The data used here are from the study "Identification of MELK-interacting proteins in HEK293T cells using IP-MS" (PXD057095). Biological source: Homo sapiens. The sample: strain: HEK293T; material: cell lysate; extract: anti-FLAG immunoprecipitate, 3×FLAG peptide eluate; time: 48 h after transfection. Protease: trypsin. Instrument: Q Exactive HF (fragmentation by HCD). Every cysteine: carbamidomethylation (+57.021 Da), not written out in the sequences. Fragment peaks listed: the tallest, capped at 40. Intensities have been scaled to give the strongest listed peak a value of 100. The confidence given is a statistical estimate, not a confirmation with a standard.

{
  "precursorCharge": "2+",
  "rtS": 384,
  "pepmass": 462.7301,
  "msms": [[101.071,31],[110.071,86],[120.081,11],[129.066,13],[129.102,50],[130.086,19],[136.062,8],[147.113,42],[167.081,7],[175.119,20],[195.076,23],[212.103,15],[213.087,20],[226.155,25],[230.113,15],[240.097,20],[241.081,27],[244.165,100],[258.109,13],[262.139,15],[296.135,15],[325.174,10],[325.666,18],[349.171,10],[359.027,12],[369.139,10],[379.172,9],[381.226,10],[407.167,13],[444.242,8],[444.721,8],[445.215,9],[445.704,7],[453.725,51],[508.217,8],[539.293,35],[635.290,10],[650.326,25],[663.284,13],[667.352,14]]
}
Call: QEQGTHPK
Posterior probability: 0.99
Alternative assignments: none
PTMs: none; Chemical formula: C38H61N13O14; Monoisotopic mass: 923.4461 Da; Error: -0.5 ppm; Share of listed intensity explained: 74%; Bonds covered: 5 of 7; Source protein: Myosin-9 (MYH9, P35579); Protein positions: 548-555; Neutral mass: 923.446 Da; Specificity: one end was not made by the enzyme
Labelled peaks:
* 147.113 = y1
* 244.165 = y2
* 381.226 = y3
* 539.293 = y5
* 667.352 = y6
* 258.109 = b2
* 129.102 = y1-H2O
* 130.086 = y1-NH3
* 226.155 = y2-H2O
* 650.326 = y6-NH3
* 325.174 = y6-H2O^2
* 325.666 = y6-NH3^2
* 240.097 = b2-H2O
* 241.081 = b2-NH3
* 369.139 = b3-NH3
* 663.284 = b6-H2O
* 101.071 = a1
* 230.113 = a2
* 453.725 = prec-H2O^2
* 296.135 = int. GTH
* 110.071 = H immonium